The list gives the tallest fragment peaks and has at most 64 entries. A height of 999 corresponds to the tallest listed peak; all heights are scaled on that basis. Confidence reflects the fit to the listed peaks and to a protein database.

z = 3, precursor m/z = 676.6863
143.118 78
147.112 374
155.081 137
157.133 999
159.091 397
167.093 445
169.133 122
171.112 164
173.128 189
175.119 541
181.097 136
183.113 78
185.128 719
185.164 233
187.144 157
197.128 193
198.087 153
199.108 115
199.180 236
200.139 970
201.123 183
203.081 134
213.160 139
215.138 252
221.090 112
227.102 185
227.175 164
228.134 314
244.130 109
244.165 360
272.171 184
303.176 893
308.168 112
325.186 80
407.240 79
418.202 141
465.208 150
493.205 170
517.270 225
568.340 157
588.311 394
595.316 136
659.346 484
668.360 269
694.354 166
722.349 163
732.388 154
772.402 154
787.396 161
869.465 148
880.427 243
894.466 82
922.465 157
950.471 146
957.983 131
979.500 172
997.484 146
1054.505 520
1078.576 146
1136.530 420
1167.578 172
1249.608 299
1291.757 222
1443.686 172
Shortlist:
- LASTLVH[Carbamidomethyl]LGEYQAAVDGAR	90%
Theoretical neutral mass: 2027.0436 Da
Share of listed intensity explained: 50%
Backbone bonds with an ion: 13 of 18
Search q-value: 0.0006
Protein match: Clathrin heavy chain 1 (CLTC, Q00610)
Residues: 1227-1245
Organism: Homo sapiens
Measured neutral mass: 2027.037 Da
Assigned peaks:
143.118 LG-CO internal
157.133 a2
171.112 LG internal
175.119 y1
185.128 b2
185.164 LV-CO internal
187.144 TL-CO internal
197.128 TL-H2O internal
213.160 LV internal
215.138 TL internal
244.165 a3
303.176 y3
308.168 H[Carbamidomethyl]L internal
407.240 LVH[Carbamidomethyl] internal
418.202 y4
517.270 y5
588.311 y6
659.346 y7
722.349 y13++
787.396 y8
922.465 y17++
950.471 y9
957.983 y18++
1078.576 b10
1136.530 y11
1249.608 y12
1443.686 y13

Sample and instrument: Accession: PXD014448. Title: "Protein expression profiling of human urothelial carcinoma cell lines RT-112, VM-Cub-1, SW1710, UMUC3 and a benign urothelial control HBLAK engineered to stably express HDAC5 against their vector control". The sample was sourced from Homo sapiens. Sample details: strain: VM-CUB-1; material: cultured cells; genotype: empty vector control; health: urothelial carcinoma; medium: DMEM GlutaMAX with 10% fetal calf serum. Protein cleavage by trypsin. Acquired on Q Exactive with HCD.